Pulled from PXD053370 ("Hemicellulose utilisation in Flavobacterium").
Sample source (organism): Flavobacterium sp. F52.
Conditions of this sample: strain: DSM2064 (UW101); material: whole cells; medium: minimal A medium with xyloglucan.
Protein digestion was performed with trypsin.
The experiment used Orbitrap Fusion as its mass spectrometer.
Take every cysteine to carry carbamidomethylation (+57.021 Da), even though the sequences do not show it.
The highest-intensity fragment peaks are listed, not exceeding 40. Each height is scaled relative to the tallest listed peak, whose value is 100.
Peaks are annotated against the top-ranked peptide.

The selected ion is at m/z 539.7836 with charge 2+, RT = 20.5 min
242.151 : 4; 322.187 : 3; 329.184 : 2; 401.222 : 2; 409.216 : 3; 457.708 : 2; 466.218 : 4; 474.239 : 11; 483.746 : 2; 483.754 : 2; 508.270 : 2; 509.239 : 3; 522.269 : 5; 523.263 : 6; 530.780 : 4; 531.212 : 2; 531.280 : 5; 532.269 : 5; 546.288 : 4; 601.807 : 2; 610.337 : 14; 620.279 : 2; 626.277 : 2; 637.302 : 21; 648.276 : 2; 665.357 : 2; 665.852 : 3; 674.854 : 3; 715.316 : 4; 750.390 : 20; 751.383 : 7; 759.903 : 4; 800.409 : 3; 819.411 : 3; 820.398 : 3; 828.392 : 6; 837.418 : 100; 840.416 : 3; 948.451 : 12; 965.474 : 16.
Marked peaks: y2 +FR = 322.187, y3 +S = 409.216, y4 +N = 523.263, y5 +N = 637.302, y6 +L = 750.390, y7 +S = 837.418, y8 +Q = 965.474, b2 +IQ = 242.151, b3 +S = 329.184, y5-NH3 = 620.279, y7-H2O = 819.411, y7-NH3 = 820.398, y8-NH3 = 948.451, y8-H2O^2+ = 474.239, precursor-H2O^2+ = 530.780, precursor-NH3^2+ = 531.280
Interpretation: IQSLNNSFR (0.99)
Molecular formula: C46H75N15O15
Calculated monoisotopic mass: 1077.5567 Da
Matched intensity: 71%
Bonds covered: 7 of 8
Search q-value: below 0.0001